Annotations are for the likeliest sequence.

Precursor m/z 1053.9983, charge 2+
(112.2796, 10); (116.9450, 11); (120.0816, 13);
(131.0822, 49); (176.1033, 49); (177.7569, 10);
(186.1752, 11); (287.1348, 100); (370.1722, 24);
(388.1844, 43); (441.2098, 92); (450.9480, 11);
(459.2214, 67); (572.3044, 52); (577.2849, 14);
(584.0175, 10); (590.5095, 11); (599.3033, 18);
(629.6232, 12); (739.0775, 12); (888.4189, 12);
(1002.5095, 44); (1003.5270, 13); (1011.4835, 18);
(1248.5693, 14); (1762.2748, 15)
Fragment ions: 577.2849 = y5 | 1002.5095 = y9 | 1248.5693 = y11 | 287.1348 = b2 | 388.1844 = b3 | 459.2214 = b4 | 572.3044 = b5 | 888.4189 = y8-NH3 | 370.1722 = b3-H2O | 441.2098 = b4-H2O | 131.0822 = a1
Assignment: [Carbamidomethyl]-TQTAIASEDMPNTLTEAEK
Chance of being right: 40%
Measured neutral mass: 2105.982 Da

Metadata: Derived from Homo sapiens. Recorded for this sample: material: brain tumor tissue; clinical group: meningioma. Protein digestion was performed with trypsin. Run on Q Exactive, fragmented with HCD.